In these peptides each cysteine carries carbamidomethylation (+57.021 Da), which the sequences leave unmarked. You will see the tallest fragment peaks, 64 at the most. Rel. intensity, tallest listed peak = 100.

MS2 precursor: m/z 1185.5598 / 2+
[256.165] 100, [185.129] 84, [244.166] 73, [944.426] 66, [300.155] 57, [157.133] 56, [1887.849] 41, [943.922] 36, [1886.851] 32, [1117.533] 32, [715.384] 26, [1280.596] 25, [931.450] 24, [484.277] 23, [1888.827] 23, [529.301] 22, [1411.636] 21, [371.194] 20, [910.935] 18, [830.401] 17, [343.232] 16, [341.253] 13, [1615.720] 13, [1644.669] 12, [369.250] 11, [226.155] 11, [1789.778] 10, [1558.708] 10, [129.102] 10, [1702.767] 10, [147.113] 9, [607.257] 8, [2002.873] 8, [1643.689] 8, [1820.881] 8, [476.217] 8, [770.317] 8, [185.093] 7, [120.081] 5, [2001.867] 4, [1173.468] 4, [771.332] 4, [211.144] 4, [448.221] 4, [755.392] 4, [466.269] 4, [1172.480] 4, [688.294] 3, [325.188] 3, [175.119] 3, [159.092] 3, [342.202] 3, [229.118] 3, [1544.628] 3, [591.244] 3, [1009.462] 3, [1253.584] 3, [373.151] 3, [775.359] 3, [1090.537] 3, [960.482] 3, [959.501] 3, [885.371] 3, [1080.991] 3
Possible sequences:
- AIALDPSSGFMYWTDWGEVPK (firm, 99%)
Modified residues: none | Theoretical neutral mass: 2369.1038 Da | Share of listed intensity explained: 86% | Species: Homo sapiens | Observed mass: 2369.105 Da | Order not fixed by the main ion series: A1-I2, G17-E18
Assigned peaks: F immonium 120.08, y1-18 129.10, y1 147.11, a2 157.13, W immonium 159.09, int(PS) 185.09, b2 185.13, y2-18 226.16, int(LD) 229.12, y2 244.17, b3 256.17, int(ALD) 300.16, a4 341.25, y3 343.23, b4 369.25, int(WGE) 373.15, b5-18 466.27, int(PSSGF) 476.22, b5 484.28, y5 529.30, int(PSSGFM) 607.26, y6 715.38, b8 755.39, y12-17^2+ 771.33, y7 830.40, y8 931.45, y16^2+ 943.92, y16^2+ 13C 944.43, b11 1090.54, y9 1117.53, b12 1253.58, y10 1280.60, y11 1411.64, y12 1558.71, y13 1615.72, y14 1702.77, y15 1789.78, y16 1886.85, y16 13C 1887.85, y17 2001.87, y17 13C 2002.87

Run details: The origin of the sample is Homo sapiens. Cleavage enzyme: trypsin. The technique used to fragment the peptides was HCD.